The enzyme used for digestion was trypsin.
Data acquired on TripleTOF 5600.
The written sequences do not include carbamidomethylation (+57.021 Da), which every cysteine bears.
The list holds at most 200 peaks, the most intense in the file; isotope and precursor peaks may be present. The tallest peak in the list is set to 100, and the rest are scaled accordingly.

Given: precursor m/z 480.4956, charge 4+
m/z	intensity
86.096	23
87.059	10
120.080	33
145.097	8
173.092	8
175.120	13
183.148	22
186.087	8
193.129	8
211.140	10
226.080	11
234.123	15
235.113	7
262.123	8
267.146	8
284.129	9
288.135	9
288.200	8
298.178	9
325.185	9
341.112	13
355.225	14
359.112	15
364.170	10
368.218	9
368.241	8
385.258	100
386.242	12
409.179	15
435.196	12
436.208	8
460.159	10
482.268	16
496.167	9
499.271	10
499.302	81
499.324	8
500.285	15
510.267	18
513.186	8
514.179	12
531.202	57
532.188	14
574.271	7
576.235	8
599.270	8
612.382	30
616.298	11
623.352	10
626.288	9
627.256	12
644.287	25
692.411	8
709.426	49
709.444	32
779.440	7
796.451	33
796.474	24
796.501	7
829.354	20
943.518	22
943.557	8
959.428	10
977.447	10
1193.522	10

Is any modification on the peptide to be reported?
Modifications to report: none.

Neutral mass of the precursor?
The value is 1917.953 Da, the product of (m/z − 1.00728) and 4.

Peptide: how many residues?
Length: 17 residues.

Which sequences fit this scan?
ATENDIANFFSPLNPIR (0.99)

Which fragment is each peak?
86.096,immonium L/I
120.080,immonium F
145.097,a2
173.092,b2
175.120,y1
186.087,int(AN)
193.129,y3²⁺
284.129,b3-H2O
288.200,y2
298.178,y5-NH3²⁺
325.185,int(PLN)
355.225,y6²⁺
385.258,y3
482.268,y4-NH3
499.302,y4
513.186,b5-H2O
514.179,b5-NH3
531.202,b5
612.382,y5
626.288,b6-H2O
627.256,b6-NH3
644.287,b6
692.411,y6-NH3
709.444,y6
779.440,y7-NH3
796.474,y7
829.354,b8
943.518,y8
959.428,b9-NH3
1193.522,b11-NH3

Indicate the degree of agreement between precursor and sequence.
The m/z calculates to 480.4969, so the error is -2.7 ppm.